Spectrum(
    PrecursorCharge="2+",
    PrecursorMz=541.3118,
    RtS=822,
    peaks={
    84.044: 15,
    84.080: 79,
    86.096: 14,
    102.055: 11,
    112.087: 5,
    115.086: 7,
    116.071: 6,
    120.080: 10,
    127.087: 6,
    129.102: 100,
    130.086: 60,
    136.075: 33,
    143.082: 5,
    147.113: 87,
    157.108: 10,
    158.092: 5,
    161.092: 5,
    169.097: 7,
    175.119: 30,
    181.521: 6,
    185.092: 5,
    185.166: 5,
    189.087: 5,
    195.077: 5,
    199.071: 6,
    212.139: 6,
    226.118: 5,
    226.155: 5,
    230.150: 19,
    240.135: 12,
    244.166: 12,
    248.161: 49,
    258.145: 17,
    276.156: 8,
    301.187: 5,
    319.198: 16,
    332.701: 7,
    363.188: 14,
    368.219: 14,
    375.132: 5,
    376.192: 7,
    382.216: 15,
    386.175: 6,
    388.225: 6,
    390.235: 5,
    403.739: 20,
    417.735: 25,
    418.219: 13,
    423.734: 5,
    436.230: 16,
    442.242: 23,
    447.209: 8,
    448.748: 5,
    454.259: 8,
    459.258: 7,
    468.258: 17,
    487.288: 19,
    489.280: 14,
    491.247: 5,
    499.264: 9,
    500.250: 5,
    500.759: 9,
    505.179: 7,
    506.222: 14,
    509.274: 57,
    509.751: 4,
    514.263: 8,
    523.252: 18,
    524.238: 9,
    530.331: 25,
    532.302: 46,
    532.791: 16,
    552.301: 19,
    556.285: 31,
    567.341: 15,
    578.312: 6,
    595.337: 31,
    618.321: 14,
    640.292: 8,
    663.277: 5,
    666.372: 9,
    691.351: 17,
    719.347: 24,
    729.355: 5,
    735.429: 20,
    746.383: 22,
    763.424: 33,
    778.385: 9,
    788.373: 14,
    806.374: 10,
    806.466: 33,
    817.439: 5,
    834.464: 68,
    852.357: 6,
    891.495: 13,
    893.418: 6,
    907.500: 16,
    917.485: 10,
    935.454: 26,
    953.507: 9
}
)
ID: RKFYPAATK
Assignment confidence: 99%
Mods: none | Elemental formula: C51H80N14O12 | Precursor mass error: +1.0 ppm | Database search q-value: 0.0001 | Protein: Tetratricopeptide repeat domain-containing protein pyg7 (KIW84_065046, A0A9D5A6Y0) | Location: 202-210 | Species: Pisum sativum | Neutral mass: 1080.609 Da | Order taken from the database: R1-Y4
Assignments: 84.080 = imm K-17, 112.087 = imm R-17, 120.080 = imm F, 129.102 = y1-18, 130.086 = y1-17, 136.075 = imm Y, 147.113 = y1, 230.150 = y2-18, 240.135 = PAA internal, 248.161 = y2, 301.187 = y3-18, 319.198 = y3, 382.216 = b6^2, 390.235 = y4, 417.735 = b7^2, 454.259 = y8-18^2, 459.258 = b8-18^2, 468.258 = b8^2, 487.288 = y5, 532.302 = p-18^2, 567.341 = a4, 578.312 = b4-17, 595.337 = b4, 735.429 = a6, 763.424 = b6, 806.466 = a7, 817.439 = b7-17, 834.464 = b7, 907.500 = y8-18

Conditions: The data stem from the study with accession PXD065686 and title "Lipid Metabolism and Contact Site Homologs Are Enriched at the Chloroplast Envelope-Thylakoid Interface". The sample was sourced from Lathyrus oleraceus. Sample details: material: chloroplast membrane fraction; extract: sucrose gradient membrane fraction, in-gel tryptic digest. Digestion enzyme: trypsin. MS instrument: Orbitrap Eclipse.